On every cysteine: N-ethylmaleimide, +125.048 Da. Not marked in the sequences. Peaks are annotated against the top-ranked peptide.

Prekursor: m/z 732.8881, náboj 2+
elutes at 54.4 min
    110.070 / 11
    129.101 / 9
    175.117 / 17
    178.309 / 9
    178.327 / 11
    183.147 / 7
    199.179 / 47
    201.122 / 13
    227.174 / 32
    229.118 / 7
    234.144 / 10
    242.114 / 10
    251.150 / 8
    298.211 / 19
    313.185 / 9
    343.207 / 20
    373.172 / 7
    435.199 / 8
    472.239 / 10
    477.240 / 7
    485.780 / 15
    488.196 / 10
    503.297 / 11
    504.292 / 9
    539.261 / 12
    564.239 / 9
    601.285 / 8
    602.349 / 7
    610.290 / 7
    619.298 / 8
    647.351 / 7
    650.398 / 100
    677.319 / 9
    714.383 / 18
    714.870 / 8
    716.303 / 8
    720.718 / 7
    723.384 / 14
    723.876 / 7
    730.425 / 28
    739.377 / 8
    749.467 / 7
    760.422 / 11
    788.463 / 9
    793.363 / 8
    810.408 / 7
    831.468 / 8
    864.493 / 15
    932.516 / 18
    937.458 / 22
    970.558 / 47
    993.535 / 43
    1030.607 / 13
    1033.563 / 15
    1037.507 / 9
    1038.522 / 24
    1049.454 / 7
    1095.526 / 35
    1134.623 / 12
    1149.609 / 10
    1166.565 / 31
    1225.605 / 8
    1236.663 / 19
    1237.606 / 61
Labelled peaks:
ion	m/z
y1	175.117
y3	343.207
y6	650.398
y7	749.467
y8	864.493
y9	993.535
y12	1236.663
b2	229.118
b4	373.172
b5	472.239
b6	601.285
b7	716.303
a2	201.122
prec-18^2	723.876
Rank 1: EVSGVEDVPPIPAR (prob. 0.99)
Elemental formula: C64H105N17O22 | Mass error: -0.2 ppm | Bonds covered: 8 of 13 | Neutral mass: 1463.762 Da | Order not shown by the fragments: E1-V2, S3-G4, P9-I11, P12-A13

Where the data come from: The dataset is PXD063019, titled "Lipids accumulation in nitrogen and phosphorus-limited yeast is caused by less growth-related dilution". Species listed for the study: Yarrowia lipolytica and Rhodotorula toruloides. Sample conditions: strain: IFO0880; material: cells; method: label-free data-dependent acquisition, Orbitrap Fusion Lumos. The enzyme used for digestion was trypsin. The peptide ions were fragmented by HCD.